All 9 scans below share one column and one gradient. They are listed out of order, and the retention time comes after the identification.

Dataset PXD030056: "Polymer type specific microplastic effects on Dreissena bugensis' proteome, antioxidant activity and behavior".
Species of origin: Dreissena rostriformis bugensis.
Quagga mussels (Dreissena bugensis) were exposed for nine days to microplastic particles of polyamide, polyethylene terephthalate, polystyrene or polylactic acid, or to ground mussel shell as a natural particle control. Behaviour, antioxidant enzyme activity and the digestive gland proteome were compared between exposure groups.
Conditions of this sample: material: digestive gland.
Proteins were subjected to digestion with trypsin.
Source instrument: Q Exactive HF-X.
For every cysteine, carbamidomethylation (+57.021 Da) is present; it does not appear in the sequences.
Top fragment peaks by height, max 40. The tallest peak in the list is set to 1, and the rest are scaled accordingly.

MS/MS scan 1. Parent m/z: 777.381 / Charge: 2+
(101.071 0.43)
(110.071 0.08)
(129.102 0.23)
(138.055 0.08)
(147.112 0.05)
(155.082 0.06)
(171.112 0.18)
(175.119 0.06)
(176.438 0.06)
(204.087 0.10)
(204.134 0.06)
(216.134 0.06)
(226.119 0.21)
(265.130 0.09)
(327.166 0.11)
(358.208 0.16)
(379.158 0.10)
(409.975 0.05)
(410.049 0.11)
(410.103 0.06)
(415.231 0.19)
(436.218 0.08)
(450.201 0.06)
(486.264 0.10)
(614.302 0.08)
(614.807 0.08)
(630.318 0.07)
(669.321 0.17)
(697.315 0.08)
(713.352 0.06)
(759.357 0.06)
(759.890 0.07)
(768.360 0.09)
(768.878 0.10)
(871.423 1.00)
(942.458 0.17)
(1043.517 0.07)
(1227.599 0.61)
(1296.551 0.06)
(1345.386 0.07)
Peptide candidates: {"TPQPSTAPGSGSAGPGGK": 0.99}
Ion assignments: {"101.071": "Q immonium", "129.102": "y1-H2O", "147.112": "y1", "155.082": "int PG", "171.112": "a2", "204.134": "y2", "226.119": "int PQ", "327.166": "b3", "358.208": "y4", "415.231": "y5", "436.218": "y11^2", "486.264": "y6", "614.302": "y15^2", "614.807": "y15^2+i", "630.318": "y8", "669.321": "y16-H2O^2", "768.878": "precursor-NH3^2", "871.423": "y11", "942.458": "y12", "1043.517": "y13", "1227.599": "y15"}
Elution time: 34.9 minutes

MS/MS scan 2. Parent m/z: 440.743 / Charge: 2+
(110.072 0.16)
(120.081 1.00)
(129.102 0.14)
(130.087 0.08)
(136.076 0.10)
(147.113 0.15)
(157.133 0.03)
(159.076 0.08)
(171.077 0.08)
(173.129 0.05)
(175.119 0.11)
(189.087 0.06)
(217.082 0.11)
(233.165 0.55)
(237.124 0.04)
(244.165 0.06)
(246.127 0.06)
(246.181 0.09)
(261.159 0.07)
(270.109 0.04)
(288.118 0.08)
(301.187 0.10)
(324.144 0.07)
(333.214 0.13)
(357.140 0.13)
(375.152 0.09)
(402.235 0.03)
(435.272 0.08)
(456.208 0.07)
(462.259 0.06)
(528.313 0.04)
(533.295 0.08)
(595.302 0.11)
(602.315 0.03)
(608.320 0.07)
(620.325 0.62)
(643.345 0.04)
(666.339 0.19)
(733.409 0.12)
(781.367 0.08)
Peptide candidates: {"FLSAESVK": 0.99}
Ion assignments: {"120.081": "F immonium", "129.102": "y1-H2O", "130.087": "y1-NH3", "147.113": "y1", "159.076": "int SA", "189.087": "int ES-CO", "217.082": "int ES", "233.165": "a2", "246.181": "y2", "261.159": "b2", "270.109": "int SAE-H2O", "288.118": "int SAE", "333.214": "y3", "375.152": "int SAES", "462.259": "y4", "533.295": "y5", "602.315": "y6-H2O", "620.325": "y6", "733.409": "y7"}
Elution time: 54.9 minutes

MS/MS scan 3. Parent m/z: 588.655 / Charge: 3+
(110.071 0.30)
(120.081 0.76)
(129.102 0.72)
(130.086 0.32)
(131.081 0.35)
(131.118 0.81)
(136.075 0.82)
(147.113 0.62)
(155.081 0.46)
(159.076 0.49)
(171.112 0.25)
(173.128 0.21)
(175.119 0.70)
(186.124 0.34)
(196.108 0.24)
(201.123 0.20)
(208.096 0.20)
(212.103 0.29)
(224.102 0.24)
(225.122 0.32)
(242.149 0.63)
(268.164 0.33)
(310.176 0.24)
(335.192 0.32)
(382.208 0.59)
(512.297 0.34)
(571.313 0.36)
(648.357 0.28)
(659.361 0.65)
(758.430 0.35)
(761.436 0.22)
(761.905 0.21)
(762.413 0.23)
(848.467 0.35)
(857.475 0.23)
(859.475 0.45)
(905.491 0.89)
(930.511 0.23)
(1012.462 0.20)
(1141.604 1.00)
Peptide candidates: {"LQPGLNPNATVFSLHR": 0.99}
Ion assignments: {"110.071": "H immonium", "120.081": "F immonium", "155.081": "int PG", "171.112": "int GL", "173.128": "int TV-CO", "175.119": "y1", "201.123": "int TV", "212.103": "int NP", "225.122": "b2-NH3", "242.149": "b2", "268.164": "int PGL", "382.208": "int PGLN", "512.297": "y4", "571.313": "y10^2", "659.361": "y5", "758.430": "y6", "761.905": "y14^2", "762.413": "y14^2+i", "859.475": "y7", "905.491": "b9", "930.511": "y8", "1141.604": "y10"}
Elution time: 91.5 minutes

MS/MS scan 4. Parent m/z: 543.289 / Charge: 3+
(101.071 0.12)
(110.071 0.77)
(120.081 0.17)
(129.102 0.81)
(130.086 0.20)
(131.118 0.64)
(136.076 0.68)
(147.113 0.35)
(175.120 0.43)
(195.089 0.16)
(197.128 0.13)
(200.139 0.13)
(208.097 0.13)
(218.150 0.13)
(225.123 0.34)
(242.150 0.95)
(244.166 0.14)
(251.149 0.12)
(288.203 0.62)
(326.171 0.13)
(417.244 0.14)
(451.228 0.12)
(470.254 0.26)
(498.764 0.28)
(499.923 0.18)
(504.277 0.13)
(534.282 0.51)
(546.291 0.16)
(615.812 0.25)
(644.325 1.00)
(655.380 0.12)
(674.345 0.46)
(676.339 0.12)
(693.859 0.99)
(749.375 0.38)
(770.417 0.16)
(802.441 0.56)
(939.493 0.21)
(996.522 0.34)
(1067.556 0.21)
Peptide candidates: {"LQVGYAGHKQEELR": 0.99}
Ion assignments: {"101.071": "Q immonium", "110.071": "H immonium", "136.076": "Y immonium", "175.120": "y1", "195.089": "int GH", "225.123": "b2-NH3", "242.150": "b2", "288.203": "y2", "417.244": "y3", "470.254": "y7^2", "498.764": "y8^2", "534.282": "y9^2", "546.291": "y4", "615.812": "y10^2", "644.325": "y11^2", "674.345": "y5", "693.859": "y12^2", "749.375": "y13-NH3^2", "802.441": "y6", "939.493": "y7", "996.522": "y8", "1067.556": "y9"}
Elution time: 43.8 minutes

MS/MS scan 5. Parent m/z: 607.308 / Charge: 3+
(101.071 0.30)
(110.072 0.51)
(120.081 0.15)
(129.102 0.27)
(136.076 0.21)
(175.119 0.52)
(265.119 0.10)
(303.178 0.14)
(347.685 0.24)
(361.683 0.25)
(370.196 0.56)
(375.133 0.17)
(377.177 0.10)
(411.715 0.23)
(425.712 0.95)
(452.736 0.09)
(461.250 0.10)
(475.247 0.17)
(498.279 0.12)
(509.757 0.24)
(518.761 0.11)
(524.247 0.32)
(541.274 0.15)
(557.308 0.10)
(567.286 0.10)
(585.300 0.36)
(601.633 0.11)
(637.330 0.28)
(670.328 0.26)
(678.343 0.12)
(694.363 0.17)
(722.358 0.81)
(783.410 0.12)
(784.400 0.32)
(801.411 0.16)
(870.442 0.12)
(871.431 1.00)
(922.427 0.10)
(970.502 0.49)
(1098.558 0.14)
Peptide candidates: {"RPETTHQVSFLFSDR": 0.99}
Ion assignments: {"101.071": "Q immonium", "110.072": "H immonium", "120.081": "F immonium", "175.119": "y1", "361.683": "b6^2", "377.177": "y3", "425.712": "b7^2", "475.247": "b8^2", "509.757": "b9-H2O^2", "518.761": "b9^2", "524.247": "y4", "541.274": "y9-NH3^2", "557.308": "a5", "567.286": "b5-H2O", "585.300": "b5", "601.633": "precursor-NH3^3", "637.330": "y5", "694.363": "a6", "722.358": "b6", "784.400": "y6", "871.431": "y7", "970.502": "y8", "1098.558": "y9"}
Elution time: 70.0 minutes

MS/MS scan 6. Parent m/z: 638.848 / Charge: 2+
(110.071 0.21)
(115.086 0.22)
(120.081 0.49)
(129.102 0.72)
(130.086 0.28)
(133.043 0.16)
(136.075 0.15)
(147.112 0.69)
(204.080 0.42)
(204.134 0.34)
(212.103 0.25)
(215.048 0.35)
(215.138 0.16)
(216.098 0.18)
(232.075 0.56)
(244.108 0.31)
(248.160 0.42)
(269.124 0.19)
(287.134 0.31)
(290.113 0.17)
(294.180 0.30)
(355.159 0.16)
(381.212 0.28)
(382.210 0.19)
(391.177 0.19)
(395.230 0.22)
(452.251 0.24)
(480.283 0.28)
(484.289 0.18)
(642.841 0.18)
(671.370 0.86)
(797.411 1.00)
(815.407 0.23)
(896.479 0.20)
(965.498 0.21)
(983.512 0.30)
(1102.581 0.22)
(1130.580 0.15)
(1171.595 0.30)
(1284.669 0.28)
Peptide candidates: {"VRVEPTDVSFK": 0.98}
Ion assignments: {"120.081": "F immonium", "129.102": "y1-H2O", "130.086": "y1-NH3", "147.112": "y1", "294.180": "y2", "381.212": "y3", "480.283": "y4", "484.289": "b4", "797.411": "b7", "896.479": "b8", "965.498": "b9-H2O", "983.512": "b9", "1102.581": "a10", "1130.580": "b10"}
Elution time: 62.2 minutes

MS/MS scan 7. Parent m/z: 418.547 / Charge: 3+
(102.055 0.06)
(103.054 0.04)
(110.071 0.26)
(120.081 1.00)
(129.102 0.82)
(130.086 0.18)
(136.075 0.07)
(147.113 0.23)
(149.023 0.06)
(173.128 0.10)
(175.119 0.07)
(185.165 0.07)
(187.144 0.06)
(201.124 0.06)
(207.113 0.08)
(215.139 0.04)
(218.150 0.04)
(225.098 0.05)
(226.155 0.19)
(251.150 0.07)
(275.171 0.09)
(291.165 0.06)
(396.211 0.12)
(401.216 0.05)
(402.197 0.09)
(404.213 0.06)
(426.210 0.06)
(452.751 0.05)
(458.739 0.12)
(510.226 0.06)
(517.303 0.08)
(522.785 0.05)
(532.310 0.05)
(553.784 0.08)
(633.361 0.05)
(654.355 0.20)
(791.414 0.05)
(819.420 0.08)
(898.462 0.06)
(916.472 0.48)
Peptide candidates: {"FSDLHHLEGAK": 0.99}
Ion assignments: {"102.055": "E immonium", "110.071": "H immonium", "120.081": "F immonium", "129.102": "y1-H2O", "130.086": "y1-NH3", "147.113": "y1", "201.124": "y2-NH3", "207.113": "a2", "218.150": "y2", "251.150": "int LH", "275.171": "y3", "396.211": "y7^2", "404.213": "y4", "452.751": "y8^2", "517.303": "y5", "553.784": "y10^2", "654.355": "y6", "791.414": "y7"}
Elution time: 42.7 minutes

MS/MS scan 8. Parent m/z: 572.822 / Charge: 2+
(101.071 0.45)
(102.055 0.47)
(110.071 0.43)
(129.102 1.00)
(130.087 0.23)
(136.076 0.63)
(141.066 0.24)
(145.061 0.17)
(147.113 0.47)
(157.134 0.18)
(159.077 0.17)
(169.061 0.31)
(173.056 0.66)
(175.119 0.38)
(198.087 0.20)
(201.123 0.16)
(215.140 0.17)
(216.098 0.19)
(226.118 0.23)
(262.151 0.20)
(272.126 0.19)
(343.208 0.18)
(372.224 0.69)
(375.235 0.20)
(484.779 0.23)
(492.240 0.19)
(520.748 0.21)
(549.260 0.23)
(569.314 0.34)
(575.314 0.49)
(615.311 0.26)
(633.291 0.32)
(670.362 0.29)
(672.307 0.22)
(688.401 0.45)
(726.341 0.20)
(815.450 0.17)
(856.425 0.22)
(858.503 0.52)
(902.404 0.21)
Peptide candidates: {"ASQGLLTQQAK": 0.99}
Ion assignments: {"101.071": "Q immonium", "129.102": "y1-H2O", "130.087": "y1-NH3", "141.066": "b2-H2O", "147.113": "y1", "159.077": "b2", "201.123": "y2-NH3", "484.779": "y9-H2O^2", "575.314": "y5", "688.401": "y6", "858.503": "y8"}
Elution time: 43.8 minutes

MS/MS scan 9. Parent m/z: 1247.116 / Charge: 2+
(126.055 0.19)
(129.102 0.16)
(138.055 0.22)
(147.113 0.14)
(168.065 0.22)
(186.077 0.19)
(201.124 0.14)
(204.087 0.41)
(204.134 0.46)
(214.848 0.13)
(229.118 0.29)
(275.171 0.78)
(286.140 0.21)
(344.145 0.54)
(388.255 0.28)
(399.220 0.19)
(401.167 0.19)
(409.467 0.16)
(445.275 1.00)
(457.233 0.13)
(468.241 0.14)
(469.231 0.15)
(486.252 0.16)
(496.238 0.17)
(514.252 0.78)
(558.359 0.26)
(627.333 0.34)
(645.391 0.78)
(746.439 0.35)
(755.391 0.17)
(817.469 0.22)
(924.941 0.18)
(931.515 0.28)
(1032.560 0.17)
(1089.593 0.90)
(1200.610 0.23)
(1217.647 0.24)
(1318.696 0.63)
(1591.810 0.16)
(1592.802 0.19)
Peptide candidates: {"DLDLGIQM(+15.99)SWTQGTNATSLGLAGK": 0.99}
Ion assignments: {"129.102": "y1-H2O", "147.113": "y1", "201.124": "a2", "204.134": "y2", "229.118": "b2", "275.171": "y3", "286.140": "int DLG", "344.145": "b3", "388.255": "y4", "399.220": "int LDLG", "445.275": "y5", "457.233": "b4", "486.252": "a5", "496.238": "b5-H2O", "514.252": "b5", "558.359": "y6", "627.333": "b6", "645.391": "y7", "746.439": "y8", "755.391": "b7", "817.469": "y9", "924.941": "y18-H2O^2", "931.515": "y10", "1032.560": "y11", "1089.593": "y12", "1200.610": "y13-NH3", "1217.647": "y13", "1318.696": "y14", "1591.810": "y16", "1592.802": "y16+i"}
Elution time: 138.3 minutes